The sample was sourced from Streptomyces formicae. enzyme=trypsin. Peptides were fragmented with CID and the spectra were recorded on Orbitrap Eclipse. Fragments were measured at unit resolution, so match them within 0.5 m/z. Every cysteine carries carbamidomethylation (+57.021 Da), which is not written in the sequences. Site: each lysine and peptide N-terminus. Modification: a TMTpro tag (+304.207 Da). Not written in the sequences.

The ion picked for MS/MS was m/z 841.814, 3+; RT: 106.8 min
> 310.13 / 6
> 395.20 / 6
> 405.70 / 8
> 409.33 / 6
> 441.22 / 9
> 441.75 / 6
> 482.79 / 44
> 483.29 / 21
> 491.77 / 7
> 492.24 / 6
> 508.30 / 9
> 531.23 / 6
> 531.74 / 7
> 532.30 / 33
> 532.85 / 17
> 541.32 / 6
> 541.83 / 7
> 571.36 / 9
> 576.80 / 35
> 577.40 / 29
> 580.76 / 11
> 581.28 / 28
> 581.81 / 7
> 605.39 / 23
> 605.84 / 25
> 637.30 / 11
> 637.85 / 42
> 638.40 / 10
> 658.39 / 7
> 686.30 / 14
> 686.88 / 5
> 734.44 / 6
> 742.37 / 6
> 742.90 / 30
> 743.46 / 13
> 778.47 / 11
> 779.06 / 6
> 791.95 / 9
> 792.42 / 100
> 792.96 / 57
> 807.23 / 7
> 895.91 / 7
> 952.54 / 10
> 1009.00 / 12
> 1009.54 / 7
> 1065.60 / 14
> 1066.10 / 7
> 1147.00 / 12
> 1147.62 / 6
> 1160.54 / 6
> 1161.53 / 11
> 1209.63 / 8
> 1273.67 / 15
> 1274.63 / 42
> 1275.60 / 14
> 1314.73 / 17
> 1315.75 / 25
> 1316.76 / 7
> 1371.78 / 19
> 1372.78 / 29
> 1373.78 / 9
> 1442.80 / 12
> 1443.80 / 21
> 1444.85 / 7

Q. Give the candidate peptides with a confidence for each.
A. EHPAAATVAGPAADLLLLLYGR [0.99]

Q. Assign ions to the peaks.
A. [(395.20, "y3"), (405.70, "b5++"), (441.22, "b6++"), (491.77, "b7++"), (508.30, "y4"), (541.32, "b8++"), (571.36, "b2"), (576.80, "b9++"), (605.39, "b10++"), (686.30, "y13++"), (734.44, "y6"), (792.42, "b5-H2O"), (1009.00, "b18++"), (1065.60, "b19++"), (1147.00, "b20++"), (1209.63, "b10"), (1314.73, "y12"), (1371.78, "y13"), (1442.80, "y14")]

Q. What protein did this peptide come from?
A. Mycothiol-dependent maleylpyruvate isomerase metal-binding domain-containing protein (KY5_6069, A0A291QHU2), residues 221 to 242.